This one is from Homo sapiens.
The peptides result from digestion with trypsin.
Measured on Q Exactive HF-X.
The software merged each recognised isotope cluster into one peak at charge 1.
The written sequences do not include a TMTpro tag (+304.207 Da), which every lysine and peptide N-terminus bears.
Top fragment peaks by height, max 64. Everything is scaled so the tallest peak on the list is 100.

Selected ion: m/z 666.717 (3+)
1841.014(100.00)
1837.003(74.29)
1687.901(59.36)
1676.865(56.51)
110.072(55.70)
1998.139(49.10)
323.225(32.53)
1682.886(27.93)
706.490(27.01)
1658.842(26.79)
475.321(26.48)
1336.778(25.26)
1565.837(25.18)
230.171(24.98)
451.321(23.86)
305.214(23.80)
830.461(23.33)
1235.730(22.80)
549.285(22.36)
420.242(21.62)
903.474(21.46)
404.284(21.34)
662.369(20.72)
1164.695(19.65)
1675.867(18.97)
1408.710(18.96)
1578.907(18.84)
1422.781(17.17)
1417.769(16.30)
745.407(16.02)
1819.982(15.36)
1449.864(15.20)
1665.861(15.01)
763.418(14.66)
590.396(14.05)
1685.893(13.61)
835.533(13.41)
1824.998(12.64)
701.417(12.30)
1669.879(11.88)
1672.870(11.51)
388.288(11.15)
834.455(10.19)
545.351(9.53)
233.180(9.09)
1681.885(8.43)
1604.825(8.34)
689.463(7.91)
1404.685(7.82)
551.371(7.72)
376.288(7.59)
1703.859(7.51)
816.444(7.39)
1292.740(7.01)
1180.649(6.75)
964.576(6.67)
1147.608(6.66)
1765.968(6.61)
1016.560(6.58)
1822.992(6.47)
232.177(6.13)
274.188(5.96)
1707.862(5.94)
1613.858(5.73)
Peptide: DELTASLEEVRK (high, 99%)
Mods: only the fixed ones
Molecular formula: C74[13C]14H150N18[15N]4O29
Calculated monoisotopic mass: 1997.1290 Da
Explained intensity: 32%
Backbone bonds with an ion: 9 of 11
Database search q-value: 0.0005
From protein: Catenin alpha-3 (CTNNA3, Q9UI47)
Position in protein: 85-96
Order not shown by the fragments: S6-L7, V10-R11
Peak labels:
1841.014(100.00) = unassigned
1837.003(74.29) = unassigned
1687.901(59.36) = unassigned
1676.865(56.51) = unassigned
110.072(55.70) = unassigned
1998.139(49.10) = precursor
323.225(32.53) = unassigned
1682.886(27.93) = unassigned
706.490(27.01) = y3
1658.842(26.79) = unassigned
475.321(26.48) = unassigned
1336.778(25.26) = y9
1565.837(25.18) = unassigned
230.171(24.98) = unassigned
451.321(23.86) = y1
305.214(23.80) = cleaved tag
830.461(23.33) = unassigned
1235.730(22.80) = y8
549.285(22.36) = b2
420.242(21.62) = b1
903.474(21.46) = b6-H2O
404.284(21.34) = unassigned
662.369(20.72) = b3
1164.695(19.65) = y7
1675.867(18.97) = unassigned
1408.710(18.96) = unassigned
1578.907(18.84) = y11
1422.781(17.17) = unassigned
1417.769(16.30) = unassigned
745.407(16.02) = b4-H2O
1819.982(15.36) = unassigned
1449.864(15.20) = y10
1665.861(15.01) = unassigned
763.418(14.66) = b4
590.396(14.05) = y2-NH3
1685.893(13.61) = unassigned
835.533(13.41) = y4
1824.998(12.64) = unassigned
701.417(12.30) = unassigned
1669.879(11.88) = unassigned
1672.870(11.51) = unassigned
388.288(11.15) = unassigned
834.455(10.19) = b5
545.351(9.53) = unassigned
233.180(9.09) = unassigned
1681.885(8.43) = unassigned
1604.825(8.34) = unassigned
689.463(7.91) = y3-NH3
1404.685(7.82) = unassigned
551.371(7.72) = unassigned
376.288(7.59) = unassigned
1703.859(7.51) = unassigned
816.444(7.39) = b5-H2O
1292.740(7.01) = unassigned
1180.649(6.75) = unassigned
964.576(6.67) = y5
1147.608(6.66) = unassigned
1765.968(6.61) = unassigned
1016.560(6.58) = b7-H2O
1822.992(6.47) = unassigned
232.177(6.13) = unassigned
274.188(5.96) = unassigned
1707.862(5.94) = unassigned
1613.858(5.73) = unassigned